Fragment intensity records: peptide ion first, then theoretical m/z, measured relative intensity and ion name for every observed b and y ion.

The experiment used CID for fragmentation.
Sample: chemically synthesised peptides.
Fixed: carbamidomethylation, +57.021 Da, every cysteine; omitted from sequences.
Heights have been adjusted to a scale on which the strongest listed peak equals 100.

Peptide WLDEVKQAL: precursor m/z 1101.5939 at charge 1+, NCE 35
> 415.20 7 <b(3)+>,
> 459.29 16 <y(4)+>,
> 544.24 7 <b(4)+>,
> 558.36 9 <y(5)+>,
> 643.31 33 <b(5)+>,
> 687.40 7 <y(6)+>,
> 771.40 16 <b(6)+>,
> 802.43 9 <y(7)+>,
> 899.46 66 <b(7)+>,
> 970.50 100 <b(8)+>

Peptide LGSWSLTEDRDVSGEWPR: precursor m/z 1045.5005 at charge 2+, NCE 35
> 444.22 1 <b(4)+>,
> 458.25 42 <y(3)+>,
> 531.26 2 <b(5)+>,
> 551.28 33 <y(9)++>,
> 573.28 2 <b(10)++>,
> 587.29 4 <y(4)+>,
> 608.79 10 <y(10)++>,
> 630.80 1 <b(11)++>,
> 644.32 21 <y(5)+>,
> 673.31 1 <y(11)++>,
> 680.33 2 <b(12)++>,
> 723.83 1 <y(12)++>,
> 731.35 21 <y(6)+>,
> 745.39 2 <b(7)+>,
> 752.36 2 <b(14)++>,
> 780.38 4 <y(13)++>,
> 816.88 3 <b(15)++>,
> 823.89 4 <y(14)++>,
> 830.42 100 <y(7)+>,
> 874.43 2 <b(8)+>,
> 909.92 4 <b(16)++>,
> 916.93 7 <y(15)++>,
> 945.44 42 <y(8)+>,
> 958.44 4 <b(17)++>,
> 960.45 16 <y(16)++>,
> 988.96 4 <y(17)++>,
> 989.46 19 <b(9)+>,
> 1101.54 58 <y(9)+>,
> 1145.56 12 <b(10)+>,
> 1216.57 14 <y(10)+>,
> 1260.59 78 <b(11)+>,
> 1345.61 2 <y(11)+>,
> 1359.65 8 <b(12)+>,
> 1446.69 6 <b(13)+>,
> 1503.71 7 <b(14)+>,
> 1559.74 2 <y(13)+>,
> 1632.75 55 <b(15)+>,
> 1818.83 15 <b(16)+>,
> 1915.88 3 <b(17)+>

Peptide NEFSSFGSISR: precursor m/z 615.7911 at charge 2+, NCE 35
> 244.09 27 <b(2)+>,
> 262.15 10 <y(2)+>,
> 375.24 8 <y(3)+>,
> 391.16 41 <b(3)+>,
> 462.27 15 <y(4)+>,
> 478.19 13 <b(4)+>,
> 494.25 7 <y(9)++>,
> 519.29 51 <y(5)+>,
> 558.77 4 <y(10)++>,
> 565.23 4 <b(5)+>,
> 666.36 30 <y(6)+>,
> 712.29 11 <b(6)+>,
> 753.39 35 <y(7)+>,
> 769.32 3 <b(7)+>,
> 840.42 79 <y(8)+>,
> 856.35 3 <b(8)+>,
> 969.43 8 <b(9)+>,
> 987.49 100 <y(9)+>,
> 1056.46 3 <b(10)+>

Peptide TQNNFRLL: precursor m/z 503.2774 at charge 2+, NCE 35
> 230.11 28 <b(2)+>,
> 245.19 8 <y(2)+>,
> 344.16 4 <b(3)+>,
> 381.19 11 <b(6)++>,
> 388.72 2 <y(6)++>,
> 401.29 14 <y(3)+>,
> 437.73 34 <b(7)++>,
> 452.75 5 <y(7)++>,
> 458.20 9 <b(4)+>,
> 548.36 17 <y(4)+>,
> 605.27 5 <b(5)+>,
> 662.40 17 <y(5)+>,
> 761.37 15 <b(6)+>,
> 776.44 100 <y(6)+>,
> 874.45 3 <b(7)+>

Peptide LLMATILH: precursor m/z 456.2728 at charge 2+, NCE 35
> 227.18 40 <b(2)+>,
> 269.16 2 <y(2)+>,
> 343.19 11 <y(6)++>,
> 358.22 7 <b(3)+>,
> 382.24 9 <y(3)+>,
> 399.73 5 <y(7)++>,
> 429.25 5 <b(4)+>,
> 483.29 9 <y(4)+>,
> 530.30 3 <b(5)+>,
> 554.33 21 <y(5)+>,
> 685.37 100 <y(6)+>,
> 798.45 3 <y(7)+>

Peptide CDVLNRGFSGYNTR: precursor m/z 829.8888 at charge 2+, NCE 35
> 276.17 2 <y(2)+>,
> 375.13 4 <b(3)+>,
> 488.22 1 <b(4)+>,
> 529.26 2 <y(9)++>,
> 586.28 1 <y(10)++>,
> 610.29 3 <y(5)+>,
> 642.83 2 <y(11)++>,
> 692.31 100 <b(12)++>,
> 697.33 6 <y(6)+>,
> 749.87 1 <y(13)++>,
> 758.36 4 <b(6)+>,
> 815.38 2 <b(7)+>,
> 844.39 2 <y(7)+>,
> 901.42 13 <y(8)+>,
> 962.45 3 <b(8)+>,
> 1049.48 2 <b(9)+>,
> 1106.50 2 <b(10)+>,
> 1269.57 3 <b(11)+>,
> 1383.61 2 <b(12)+>,
> 1484.66 2 <b(13)+>

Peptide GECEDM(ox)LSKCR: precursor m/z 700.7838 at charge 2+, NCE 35
> 335.15 26 <y(2)+>,
> 347.10 13 <b(3)+>,
> 405.70 6 <y(6)++>,
> 463.24 24 <y(3)+>,
> 476.14 6 <b(4)+>,
> 527.74 6 <y(8)++>,
> 533.71 4 <b(9)++>,
> 550.28 39 <y(4)+>,
> 591.17 22 <b(5)+>,
> 607.75 100 <y(9)++>,
> 613.73 2 <b(10)++>,
> 663.36 24 <y(5)+>,
> 672.27 9 <y(10)++>,
> 738.21 3 <b(6)+>,
> 810.40 42 <y(6)+>,
> 851.29 10 <b(7)+>,
> 925.42 21 <y(7)+>,
> 938.32 7 <b(8)+>,
> 1054.47 8 <y(8)+>,
> 1066.42 7 <b(9)+>,
> 1214.50 3 <y(9)+>,
> 1226.45 4 <b(10)+>

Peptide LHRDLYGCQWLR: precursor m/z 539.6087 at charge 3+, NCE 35
> 175.12 10 <y(1)+>,
> 204.13 1 <b(3)++>,
> 251.15 16 <b(2)+>,
> 261.64 7 <b(4)++>,
> 288.20 14 <y(2)+>,
> 301.67 4 <y(4)++>,
> 318.18 18 <b(5)++>,
> 381.69 18 <y(5)++>,
> 399.72 71 <b(6)++>,
> 407.25 5 <b(3)+>,
> 410.20 8 <y(6)++>,
> 428.23 28 <b(7)++>,
> 474.28 48 <y(3)+>,
> 491.73 14 <y(7)++>,
> 508.24 53 <b(8)++>,
> 522.28 34 <b(4)+>,
> 548.27 1 <y(8)++>,
> 572.27 40 <b(9)++>,
> 602.34 49 <y(4)+>,
> 635.36 23 <b(5)+>,
> 665.31 26 <b(10)++>,
> 683.84 100 <y(10)++>,
> 721.85 19 <b(11)++>,
> 752.37 47 <y(11)++>,
> 762.37 18 <y(5)+>,
> 798.43 20 <b(6)+>,
> 819.39 61 <y(6)+>,
> 855.45 11 <b(7)+>,
> 982.46 10 <y(7)+>,
> 1015.48 1 <b(8)+>,
> 1143.54 1 <b(9)+>